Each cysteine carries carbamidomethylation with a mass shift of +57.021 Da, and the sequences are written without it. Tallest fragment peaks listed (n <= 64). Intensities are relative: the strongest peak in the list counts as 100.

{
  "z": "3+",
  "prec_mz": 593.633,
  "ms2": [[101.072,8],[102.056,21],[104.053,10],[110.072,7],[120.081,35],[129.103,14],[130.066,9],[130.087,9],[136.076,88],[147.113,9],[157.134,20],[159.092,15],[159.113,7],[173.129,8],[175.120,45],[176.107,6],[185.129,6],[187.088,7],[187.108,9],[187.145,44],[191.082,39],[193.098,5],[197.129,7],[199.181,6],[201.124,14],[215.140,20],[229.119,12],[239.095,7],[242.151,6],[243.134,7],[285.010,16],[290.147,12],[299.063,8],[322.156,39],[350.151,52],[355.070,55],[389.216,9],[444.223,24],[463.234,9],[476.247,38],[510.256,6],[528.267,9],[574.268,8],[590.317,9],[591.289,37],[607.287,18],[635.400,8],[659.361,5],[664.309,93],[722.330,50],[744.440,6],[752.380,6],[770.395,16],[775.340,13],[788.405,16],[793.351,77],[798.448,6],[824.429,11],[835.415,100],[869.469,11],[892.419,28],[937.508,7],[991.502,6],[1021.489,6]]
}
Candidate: TLTTELEVVEGMSVDR (near certain, 99%)
Calculated mass: 1777.8768 Da
Share of listed intensity explained: 37%
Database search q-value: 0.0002
Protein match: Chaperonin HSP60, mitochondrial (HSP60, Q37683)
Position in protein: 189-204
Measured neutral mass: 1777.877 Da
Order taken from the database: T1-L2, T3-L6
Identified fragments: imm(E) at 102.056, imm(M) at 104.053, y1+ at 175.120, a2+ at 187.145, b2-H2O+ at 197.129, b2+ at 215.140, y2+ at 290.147, y3+ at 389.216, y4+ at 476.247, b5-H2O+ at 528.267, y5+ at 607.287, b6+ at 659.361, y6+ at 664.309, b7-H2O+ at 770.395, y7-H2O+ at 775.340, b7+ at 788.405, y7+ at 793.351, b8-H2O+ at 869.469, y8+ at 892.419

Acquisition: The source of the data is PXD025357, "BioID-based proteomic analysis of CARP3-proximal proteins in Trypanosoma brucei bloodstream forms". The biological material was derived from Trypanosoma brucei. The proteins underwent trypsin digestion. These spectra were measured on Q Exactive. Processing: isotope clusters collapsed and converted to charge 1; other peaks left as measured.